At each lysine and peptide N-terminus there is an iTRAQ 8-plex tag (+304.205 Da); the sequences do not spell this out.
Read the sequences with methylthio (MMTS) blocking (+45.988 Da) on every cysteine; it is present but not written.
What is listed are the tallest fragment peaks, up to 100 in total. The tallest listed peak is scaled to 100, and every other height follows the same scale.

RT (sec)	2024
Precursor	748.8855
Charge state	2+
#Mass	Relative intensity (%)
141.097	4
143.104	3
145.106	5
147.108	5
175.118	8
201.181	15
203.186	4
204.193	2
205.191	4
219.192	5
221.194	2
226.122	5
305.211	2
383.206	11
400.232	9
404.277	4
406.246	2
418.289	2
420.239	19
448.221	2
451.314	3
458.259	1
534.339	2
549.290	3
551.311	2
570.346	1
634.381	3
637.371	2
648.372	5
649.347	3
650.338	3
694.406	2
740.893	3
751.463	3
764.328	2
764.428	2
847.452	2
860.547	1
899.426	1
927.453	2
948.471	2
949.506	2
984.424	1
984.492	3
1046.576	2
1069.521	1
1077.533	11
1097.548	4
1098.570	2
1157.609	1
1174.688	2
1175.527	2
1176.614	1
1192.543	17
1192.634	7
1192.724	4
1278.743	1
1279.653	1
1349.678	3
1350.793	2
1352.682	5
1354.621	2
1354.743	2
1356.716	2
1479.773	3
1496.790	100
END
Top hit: DETNYGIPQR - secure
Modified residues: only the fixed ones | Mass error: -0.6 ppm | Bonds covered: 6 of 9 | Protein's organism: Homo sapiens
Interpreted peaks: 175.118 (y1) | 383.206 (y3-NH3) | 400.232 (y3) | 420.239 (b1) | 448.221 (internal-NYGI) | 549.290 (b2) | 570.346 (y5) | 650.338 (b3) | 847.452 (y7) | 927.453 (b5) | 948.471 (y8) | 1077.533 (y9) | 1097.548 (b7) | 1176.614 (b8-H2O)

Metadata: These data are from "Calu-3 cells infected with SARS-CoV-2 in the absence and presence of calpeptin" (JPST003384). The sample was taken from Homo sapiens. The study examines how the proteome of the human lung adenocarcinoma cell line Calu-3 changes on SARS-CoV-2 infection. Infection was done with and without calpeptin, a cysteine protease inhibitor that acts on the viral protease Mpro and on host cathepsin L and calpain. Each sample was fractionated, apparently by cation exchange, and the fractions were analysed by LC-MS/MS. The sample: strain: Calu-3; material: cells. Protein cleavage by trypsin. Instrument: TripleTOF 5600.